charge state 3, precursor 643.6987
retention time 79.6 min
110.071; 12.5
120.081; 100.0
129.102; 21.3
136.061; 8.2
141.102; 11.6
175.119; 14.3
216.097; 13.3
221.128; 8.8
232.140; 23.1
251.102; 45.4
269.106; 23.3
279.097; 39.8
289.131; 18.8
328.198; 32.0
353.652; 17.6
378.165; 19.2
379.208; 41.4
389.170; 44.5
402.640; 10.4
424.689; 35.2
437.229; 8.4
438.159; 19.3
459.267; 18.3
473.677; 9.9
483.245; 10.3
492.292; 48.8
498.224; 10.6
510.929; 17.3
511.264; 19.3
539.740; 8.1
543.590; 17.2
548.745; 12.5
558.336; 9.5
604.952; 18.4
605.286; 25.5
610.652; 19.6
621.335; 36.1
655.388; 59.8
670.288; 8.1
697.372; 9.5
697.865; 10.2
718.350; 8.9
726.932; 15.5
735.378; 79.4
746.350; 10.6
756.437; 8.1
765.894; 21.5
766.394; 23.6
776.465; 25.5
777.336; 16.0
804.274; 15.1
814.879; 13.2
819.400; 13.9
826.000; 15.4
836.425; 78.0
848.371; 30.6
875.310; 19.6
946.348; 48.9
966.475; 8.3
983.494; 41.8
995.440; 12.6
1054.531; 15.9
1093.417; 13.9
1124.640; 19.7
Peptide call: DYVVSIKGPLTTPVGGGIR, 99%
Modifications: none
Precursor mass error: +0.6 ppm
Backbone bonds with an ion: 9 of 18
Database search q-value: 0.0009
Organism: Pseudomonas aeruginosa
Residues whose order the peaks leave open: D1-Y2, S5-K7, G8-T11, G15-I18
Ion assignments:
110.071; 12.5 [?]
120.081; 100.0 [?]
129.102; 21.3 [?]
136.061; 8.2 [?]
141.102; 11.6 [?]
175.119; 14.3 [y1]
216.097; 13.3 [?]
221.128; 8.8 [?]
232.140; 23.1 [?]
251.102; 45.4 [a2]
269.106; 23.3 [?]
279.097; 39.8 [b2]
289.131; 18.8 [?]
328.198; 32.0 [y7++]
353.652; 17.6 [?]
378.165; 19.2 [b3]
379.208; 41.4 [?]
389.170; 44.5 [?]
402.640; 10.4 [?]
424.689; 35.2 [?]
437.229; 8.4 [?]
438.159; 19.3 [?]
459.267; 18.3 [y5]
473.677; 9.9 [?]
483.245; 10.3 [?]
492.292; 48.8 [?]
498.224; 10.6 [?]
510.929; 17.3 [?]
511.264; 19.3 [?]
539.740; 8.1 [?]
543.590; 17.2 [?]
548.745; 12.5 [?]
558.336; 9.5 [y6]
604.952; 18.4 [?]
605.286; 25.5 [?]
610.652; 19.6 [?]
621.335; 36.1 [?]
655.388; 59.8 [y7]
670.288; 8.1 [?]
697.372; 9.5 [?]
697.865; 10.2 [?]
718.350; 8.9 [?]
726.932; 15.5 [y15++]
735.378; 79.4 [?]
746.350; 10.6 [?]
756.437; 8.1 [y8]
765.894; 21.5 [?]
766.394; 23.6 [?]
776.465; 25.5 [y16++]
777.336; 16.0 [?]
804.274; 15.1 [?]
814.879; 13.2 [?]
819.400; 13.9 [?]
826.000; 15.4 [y17++]
836.425; 78.0 [?]
848.371; 30.6 [?]
875.310; 19.6 [?]
946.348; 48.9 [?]
966.475; 8.3 [?]
983.494; 41.8 [?]
995.440; 12.6 [?]
1054.531; 15.9 [?]
1093.417; 13.9 [?]
1124.640; 19.7 [y12]

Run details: Species of origin: Pseudomonas aeruginosa PAO1. Recorded for this sample: strain: PAO1; genotype: overexpression of pfkA-pfkB-pfpC (KKP) from pHERD20T; treatment: L-arabinose induction; medium: LB with ampicillin. Digestion was done with trypsin. Mass spectrometer: Q Exactive HF. Fragmentation method: HCD.